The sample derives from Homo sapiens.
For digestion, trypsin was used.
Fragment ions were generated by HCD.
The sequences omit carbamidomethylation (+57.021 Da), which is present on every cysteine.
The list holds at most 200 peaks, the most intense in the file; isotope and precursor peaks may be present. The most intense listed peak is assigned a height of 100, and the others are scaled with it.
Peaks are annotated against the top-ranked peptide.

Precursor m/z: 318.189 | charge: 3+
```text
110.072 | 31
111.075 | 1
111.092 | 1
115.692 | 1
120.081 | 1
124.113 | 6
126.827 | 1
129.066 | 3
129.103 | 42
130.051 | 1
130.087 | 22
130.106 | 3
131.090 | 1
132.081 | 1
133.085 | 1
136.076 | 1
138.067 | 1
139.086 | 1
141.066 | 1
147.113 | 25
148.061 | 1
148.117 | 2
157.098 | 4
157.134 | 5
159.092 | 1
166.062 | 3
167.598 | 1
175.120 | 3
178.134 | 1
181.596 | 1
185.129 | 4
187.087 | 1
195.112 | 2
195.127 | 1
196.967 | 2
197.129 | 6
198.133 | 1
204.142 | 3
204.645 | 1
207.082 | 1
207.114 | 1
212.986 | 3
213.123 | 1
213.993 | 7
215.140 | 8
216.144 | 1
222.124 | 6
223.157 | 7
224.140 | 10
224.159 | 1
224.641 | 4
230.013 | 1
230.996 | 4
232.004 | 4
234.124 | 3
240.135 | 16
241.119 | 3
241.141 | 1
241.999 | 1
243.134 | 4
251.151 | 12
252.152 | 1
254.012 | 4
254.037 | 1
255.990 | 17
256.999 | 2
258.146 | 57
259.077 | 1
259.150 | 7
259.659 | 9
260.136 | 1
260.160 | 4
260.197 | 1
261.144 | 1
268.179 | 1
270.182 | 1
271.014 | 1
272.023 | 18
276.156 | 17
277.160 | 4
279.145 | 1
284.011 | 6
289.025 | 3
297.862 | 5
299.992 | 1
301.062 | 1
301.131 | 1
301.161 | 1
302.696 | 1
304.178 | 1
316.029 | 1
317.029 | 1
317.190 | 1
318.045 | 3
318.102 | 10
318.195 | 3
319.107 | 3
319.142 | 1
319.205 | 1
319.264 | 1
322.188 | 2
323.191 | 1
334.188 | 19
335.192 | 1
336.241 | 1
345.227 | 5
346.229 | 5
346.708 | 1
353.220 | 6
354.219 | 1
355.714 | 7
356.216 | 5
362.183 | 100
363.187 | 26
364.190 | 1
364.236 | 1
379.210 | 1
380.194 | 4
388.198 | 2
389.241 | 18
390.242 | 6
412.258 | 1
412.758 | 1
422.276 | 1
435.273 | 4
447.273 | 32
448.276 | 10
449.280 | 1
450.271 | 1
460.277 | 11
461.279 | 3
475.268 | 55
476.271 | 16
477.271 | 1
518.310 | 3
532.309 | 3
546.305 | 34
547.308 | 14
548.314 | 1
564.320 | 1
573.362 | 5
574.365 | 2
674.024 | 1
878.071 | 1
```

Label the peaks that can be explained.
110.072: imm(H)
111.075: imm(H) iso1
129.103: y1-H2O
130.087: y1-NH3
130.106: y1-H2O iso1
131.090: y1-NH3 iso1
147.113: y1
148.117: y1 iso1
157.134: int(IA-CO)
181.596: b3-H2O^2
185.129: int(IA)
195.127: y3^2
215.140: a2
216.144: a2 iso1
223.157: int(LH-CO)
224.159: int(LH-CO) iso1
243.134: b2
251.151: int(LH)
252.152: int(LH) iso1
258.146: y2-H2O
259.150: y2-H2O iso1
276.156: y2
277.160: y2 iso1
322.188: int(HIA)
346.708: y6-H2O^2
355.714: y6^2
356.216: y6^2 iso1
362.183: b3-H2O
363.187: b3-H2O iso1
364.190: b3-H2O iso2
364.236: int(LHI)
380.194: b3
389.241: y3
390.242: y3 iso1
412.258: y7^2
412.758: y7^2 iso1
435.273: int(LHIA)
460.277: y4
461.279: y4 iso1
475.268: b4-H2O
476.271: b4-H2O iso1
477.271: b4-H2O iso2
546.305: b5-H2O
547.308: b5-H2O iso1
548.314: b5-H2O iso2
564.320: b5
573.362: y5
574.365: y5 iso1

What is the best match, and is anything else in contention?
ELHIALEK (confident)

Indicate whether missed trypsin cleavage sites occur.
Zero.

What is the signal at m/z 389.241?
The ion observed at m/z 389.241 is y3. It represents the last 3 residues (LEK), charge 1+.

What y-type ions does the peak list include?
y1, y2, y3, y4, y5, y6 and y7.

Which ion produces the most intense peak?
The peak at m/z 362.183 comes from b3-H2O, that is, the first 3 residues (ELH), charge 1+ after loss of water.